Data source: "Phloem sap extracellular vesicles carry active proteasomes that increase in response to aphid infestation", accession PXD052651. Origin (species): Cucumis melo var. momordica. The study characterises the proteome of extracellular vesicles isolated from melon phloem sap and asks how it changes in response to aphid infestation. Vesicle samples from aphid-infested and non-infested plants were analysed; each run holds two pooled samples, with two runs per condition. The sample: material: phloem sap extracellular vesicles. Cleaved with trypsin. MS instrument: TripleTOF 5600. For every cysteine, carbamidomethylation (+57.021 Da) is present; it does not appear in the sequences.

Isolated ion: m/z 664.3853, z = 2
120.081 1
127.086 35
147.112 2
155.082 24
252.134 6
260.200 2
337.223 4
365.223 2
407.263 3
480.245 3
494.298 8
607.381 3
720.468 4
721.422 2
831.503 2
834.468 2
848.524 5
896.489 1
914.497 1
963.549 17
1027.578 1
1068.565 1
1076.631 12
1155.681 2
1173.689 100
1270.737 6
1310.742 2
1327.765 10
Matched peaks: 147.11 y(1) +K; 260.20 y(2) +L; 407.26 y(3) +F; 494.30 y(4) +S; 607.38 y(5) +L; 720.47 y(6) +L; 848.52 y(7) +Q; 963.55 y(8) +D; 1076.63 y(9) +L; 1173.69 y(10) +P; 1270.74 y(11) +P; 155.08 b(2) +GP; 252.13 b(3) +P; 365.22 b(4) +L; 480.25 b(5) +D; 834.47 b(8) +QLL; 1068.57 b(10) +SF; 831.50 y(7)-17; 1155.68 y(10)-18; 127.09 a(2); 337.22 a(4); 1327.77 parent; 120.08 immonium F
Top candidate: GPPLDQLLSFLK
Estimated confidence: 99%
Modifications: none | Mass error: +1.0 ppm | Share of listed intensity explained: 97% | Cleavages seen: 11 of 11 | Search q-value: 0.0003 | From protein: Serpin-ZX (E6C27_scaffold82G006250, A0A5A7VDL5) | Organism: Cucumis melo | Precursor neutral mass: 1326.756 Da | Residues whose order the peaks leave open: none